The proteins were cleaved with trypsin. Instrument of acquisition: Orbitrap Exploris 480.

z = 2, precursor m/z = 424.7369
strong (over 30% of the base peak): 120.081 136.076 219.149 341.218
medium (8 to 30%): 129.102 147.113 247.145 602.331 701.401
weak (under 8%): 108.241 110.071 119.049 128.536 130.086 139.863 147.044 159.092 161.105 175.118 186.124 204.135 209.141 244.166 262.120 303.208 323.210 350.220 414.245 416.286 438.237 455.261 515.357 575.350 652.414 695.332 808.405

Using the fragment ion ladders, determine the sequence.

Precursor: m/z 424.7369; charge: 2+; neutral mass: 847.459 Da.

y series, reading in from the C-terminus, initial value water plus a proton (19.018):
y1 147.113: +128.095 = K
y2 244.166: +97.053 = P
y3 341.218: +97.052 = P
y4 455.261: +114.043 = N
y5 602.331: +147.070 = F
y6 701.401: +99.070 = V
Step from the last y ion to MH+: 147.07 = F

The spectrum is assigned to FVFNPPK, calculated mass 847.459 Da.

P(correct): 0.99
Fragment annotation: Imm-F at 120.081, y3 at 341.218, a2 at 219.149, y5 at 602.331, y1-H2O at 129.102, y1 at 147.113, b2 at 247.145, y6 at 701.401, int. FN at 262.120, y2 at 244.166, y4 at 455.261, y1-NH3 at 130.086, y3-H2O at 323.210, y4-NH3 at 438.237